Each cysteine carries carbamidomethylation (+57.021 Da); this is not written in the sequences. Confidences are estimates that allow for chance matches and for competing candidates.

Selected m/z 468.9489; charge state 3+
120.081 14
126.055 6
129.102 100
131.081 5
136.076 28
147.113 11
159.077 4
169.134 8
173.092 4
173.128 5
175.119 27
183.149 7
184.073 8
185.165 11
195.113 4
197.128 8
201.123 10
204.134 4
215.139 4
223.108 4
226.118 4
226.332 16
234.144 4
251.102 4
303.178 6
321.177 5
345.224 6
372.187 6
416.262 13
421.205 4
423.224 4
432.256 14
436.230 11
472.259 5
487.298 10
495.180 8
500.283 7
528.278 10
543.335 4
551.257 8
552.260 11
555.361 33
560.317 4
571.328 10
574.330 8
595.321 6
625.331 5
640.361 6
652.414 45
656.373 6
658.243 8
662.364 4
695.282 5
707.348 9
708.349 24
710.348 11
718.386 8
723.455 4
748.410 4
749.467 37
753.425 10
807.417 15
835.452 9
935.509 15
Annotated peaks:
  175.119 y1
  226.118 b3-NH3
  345.224 y3
  500.283 a6
  528.278 b6
  555.361 y5
  652.414 y6
  656.373 b7
  749.467 y7
  753.425 b8
Candidates:
  KGGDGLKPPPIIGR (prob. 90%)
Modifications: none
Error: -0.0 ppm
Matched intensity: 26%
Bond coverage: 6 of 13
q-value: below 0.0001
From protein: Obg-like ATPase 1 (Ola1, A0JPJ7)
Location: 5-18
Protein's organism: Rattus norvegicus
Order not shown by the fragments: K1-L6, P10-I11, I12-G13
Probably mixed in: KPM[Oxidation]VVLGSSALQR (3+, m/z 467.93): y2 303.178, y3 416.262, b4 472.259, y4 487.298, b5 571.328, y5 574.330, y7 718.386

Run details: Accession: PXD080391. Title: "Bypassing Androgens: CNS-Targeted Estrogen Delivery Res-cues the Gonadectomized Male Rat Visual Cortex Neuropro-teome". The sample was sourced from Rattus norvegicus. The sample: strain: Brown Norway; material: visual cortex. The proteins had been digested by trypsin. What were the spectra measured on? Orbitrap Exploris 480.